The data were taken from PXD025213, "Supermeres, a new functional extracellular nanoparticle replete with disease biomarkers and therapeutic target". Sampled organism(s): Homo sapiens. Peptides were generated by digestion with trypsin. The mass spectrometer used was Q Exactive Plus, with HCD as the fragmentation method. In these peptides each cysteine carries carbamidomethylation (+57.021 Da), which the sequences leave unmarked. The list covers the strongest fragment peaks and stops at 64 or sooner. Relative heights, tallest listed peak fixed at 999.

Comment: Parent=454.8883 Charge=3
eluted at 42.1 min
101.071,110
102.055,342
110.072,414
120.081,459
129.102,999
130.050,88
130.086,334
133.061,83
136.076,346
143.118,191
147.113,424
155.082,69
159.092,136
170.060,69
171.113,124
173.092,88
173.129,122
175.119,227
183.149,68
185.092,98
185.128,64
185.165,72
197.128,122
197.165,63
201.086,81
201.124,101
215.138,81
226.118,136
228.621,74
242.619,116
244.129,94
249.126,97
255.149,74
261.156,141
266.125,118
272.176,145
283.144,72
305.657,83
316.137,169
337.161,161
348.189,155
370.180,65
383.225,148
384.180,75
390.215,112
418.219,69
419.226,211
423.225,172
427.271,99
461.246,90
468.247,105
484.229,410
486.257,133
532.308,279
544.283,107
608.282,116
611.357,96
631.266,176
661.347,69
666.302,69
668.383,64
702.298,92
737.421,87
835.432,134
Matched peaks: 129.102 y1-H2O; 120.081 immonium F; 147.113 y1; 110.072 immonium H; 484.229 b4; 102.055 immonium E; 130.086 y1-NH3; 532.308 y5; 419.226 y4; 631.266 b5; 316.137 b5^2; 337.161 b3; 348.189 y3; 261.156 y2; 266.125 b2; 242.619 b4^2; 101.071 immonium Q; 244.129 y2-NH3; 702.298 b6; 661.347 y6
Top candidate: HQAFM[Oxidation]AELASNK
Confidence: firm, 99%
Could also be: none found
Modifications: oxidation on M5
Chemical formula: C58H91N17O19S
Calculated mass: 1361.6398 Da
Precursor error: +2.4 ppm
Cleavages seen: 10 of 11
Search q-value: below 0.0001
Protein: Spectrin beta chain, non-erythrocytic 1 (SPTBN1, Q01082)
Species: Homo sapiens
Neutral mass: 1361.643 Da
Order not fixed by the main ion series: H1-Q2